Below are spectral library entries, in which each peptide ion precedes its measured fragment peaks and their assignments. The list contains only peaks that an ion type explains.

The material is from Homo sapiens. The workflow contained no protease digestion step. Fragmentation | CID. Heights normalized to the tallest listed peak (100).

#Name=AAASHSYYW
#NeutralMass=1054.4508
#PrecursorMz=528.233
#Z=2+
m/z (Th), Abund, ion
205.0966, 24, y1
368.1595, 18, y2
670.2931, 3, b7-H2O
688.3055, 28, b7
842.3403, 3, y6
851.3659, 100, b8
913.3828, 7, y7
END
Posterior probability: 0.99

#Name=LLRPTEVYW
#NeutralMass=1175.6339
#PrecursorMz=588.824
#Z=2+
m/z (Th), Abund, ion
205.0965, 27, y1
368.1590, 52, y2
383.2747, 9, b3
486.7788, 27, b8^2
710.4153, 6, b6
794.3675, 9, y6
809.4857, 73, b7
972.5567, 100, b8
END
Posterior probability: 0.99

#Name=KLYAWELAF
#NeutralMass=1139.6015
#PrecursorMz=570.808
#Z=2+
m/z (Th), Abund, ion
166.0857, 9, y1
237.1225, 13, y2
242.1856, 1, b2
314.1698, 3, int(ELA)
350.2062, 5, y3
405.2481, 5, b3
452.7485, 5, b7^2
461.2380, 4, y4-H2O
476.2850, 9, b4
479.2485, 34, y4
488.2670, 23, b8^2
500.2484, 2, int(AWEL)
534.2703, 2, int(LYAW)
644.3547, 2, b5-H2O
662.3644, 49, b5
665.3274, 7, y5
736.3646, 3, y6
791.4063, 12, b6
899.4265, 3, y7
904.4902, 32, b7
975.5270, 100, b8
END
Posterior probability: 0.99

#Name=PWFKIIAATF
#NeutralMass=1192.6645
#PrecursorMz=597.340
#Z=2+
m/z (Th), Abund, ion
249.1222, 13, y2-H2O
267.1337, 59, y2
284.1389, 57, b2
391.1971, 18, y4-H2O
505.7939, 85, b9-H2O^2
672.3890, 20, b5
785.4719, 100, b6
856.5098, 36, b7
892.5328, 30, y8-H2O
910.5364, 82, y8
927.5449, 80, b8
1028.5873, 16, b9
END
Posterior probability: 0.99